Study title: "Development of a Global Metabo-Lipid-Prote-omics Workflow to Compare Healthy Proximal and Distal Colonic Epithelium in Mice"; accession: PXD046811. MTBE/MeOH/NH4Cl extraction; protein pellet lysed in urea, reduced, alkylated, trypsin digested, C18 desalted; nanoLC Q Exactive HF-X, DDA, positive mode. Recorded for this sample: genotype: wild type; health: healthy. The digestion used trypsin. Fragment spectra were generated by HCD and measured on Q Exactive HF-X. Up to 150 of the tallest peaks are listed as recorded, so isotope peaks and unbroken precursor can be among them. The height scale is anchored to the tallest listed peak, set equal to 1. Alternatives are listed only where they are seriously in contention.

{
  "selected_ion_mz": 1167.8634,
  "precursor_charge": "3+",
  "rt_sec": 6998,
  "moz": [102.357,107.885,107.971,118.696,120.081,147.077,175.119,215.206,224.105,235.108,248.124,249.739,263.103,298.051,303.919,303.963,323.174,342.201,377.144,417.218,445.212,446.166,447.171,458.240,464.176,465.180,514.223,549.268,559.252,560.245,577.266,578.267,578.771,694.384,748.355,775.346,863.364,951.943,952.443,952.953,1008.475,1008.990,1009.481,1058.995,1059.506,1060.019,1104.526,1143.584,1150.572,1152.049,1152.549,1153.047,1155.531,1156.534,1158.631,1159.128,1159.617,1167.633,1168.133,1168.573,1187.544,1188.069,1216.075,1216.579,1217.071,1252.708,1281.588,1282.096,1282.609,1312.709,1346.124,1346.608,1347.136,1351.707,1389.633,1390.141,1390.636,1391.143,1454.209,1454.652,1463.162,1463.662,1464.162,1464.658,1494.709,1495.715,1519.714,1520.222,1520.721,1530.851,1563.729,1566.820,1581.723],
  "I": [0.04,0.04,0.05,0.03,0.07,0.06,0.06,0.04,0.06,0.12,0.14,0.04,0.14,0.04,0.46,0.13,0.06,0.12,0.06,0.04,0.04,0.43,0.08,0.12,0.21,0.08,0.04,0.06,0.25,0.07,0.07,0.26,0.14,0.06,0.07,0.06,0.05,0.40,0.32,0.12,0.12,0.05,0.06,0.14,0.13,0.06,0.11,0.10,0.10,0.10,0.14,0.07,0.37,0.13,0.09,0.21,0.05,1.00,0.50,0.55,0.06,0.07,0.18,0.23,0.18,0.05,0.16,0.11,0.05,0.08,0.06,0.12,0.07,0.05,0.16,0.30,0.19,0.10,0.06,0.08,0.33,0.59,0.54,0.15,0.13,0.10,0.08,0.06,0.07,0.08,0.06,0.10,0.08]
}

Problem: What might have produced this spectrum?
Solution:
#1 DFNSIFSEMGAWTLPSHSPELPGPESETPGER [fairly high]

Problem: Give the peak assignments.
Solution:
ion	m/z
immonium F	120.081
y_1	175.119
a_2	235.108
b_2	263.103
b_3	377.144
b_4-H2O	446.166
ESET internal	447.171
y_4	458.240
b_4	464.176
b_4 isotope	465.180
a_5	549.268
b_5-H2O	559.252
b_5-NH3	560.245
b_5	577.266
y_11++	578.267
y_11++ isotope	578.771
y_7	775.346
y_18++	951.943
y_18++ isotope	952.443
y_18++ 2nd isotope	952.953
y_19++	1008.475
y_20++	1058.995
y_20++ isotope	1059.506
y_21++	1152.049
y_21++ isotope	1152.549
y_21++ 2nd isotope	1153.047
y_11	1155.531
y_11 isotope	1156.534
y_22++	1187.544
y_23++	1216.075
y_23++ isotope	1216.579
y_23++ 2nd isotope	1217.071
y_24++	1281.588
y_24++ isotope	1282.096
y_24++ 2nd isotope	1282.609
y_25++	1346.124
y_26++	1389.633
y_26++ isotope	1390.141
y_26++ 2nd isotope	1390.636
y_26++ 3rd isotope	1391.143
y_27-NH3++	1454.652
y_27++	1463.162
y_27++ isotope	1463.662
y_27++ 2nd isotope	1464.162
y_27++ 3rd isotope	1464.658
y_14	1494.709
y_14 isotope	1495.715
y_28++	1519.714
y_28++ isotope	1520.222
y_28++ 2nd isotope	1520.721
y_15-H2O	1563.729
y_15	1581.723

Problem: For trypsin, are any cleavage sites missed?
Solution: None were missed.

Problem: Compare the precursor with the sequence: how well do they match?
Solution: A theoretical m/z of 1167.8683 puts the error at -4.2 ppm.

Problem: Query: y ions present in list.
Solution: y1, y4, y7, y11, y14, y15, y18, y19, y20, y21, y22, y23, y24, y25, y26, y27 and y28.

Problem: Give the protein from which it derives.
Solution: HCLS1-associated protein X-1 (Hax1, O35387), residues 88 to 119.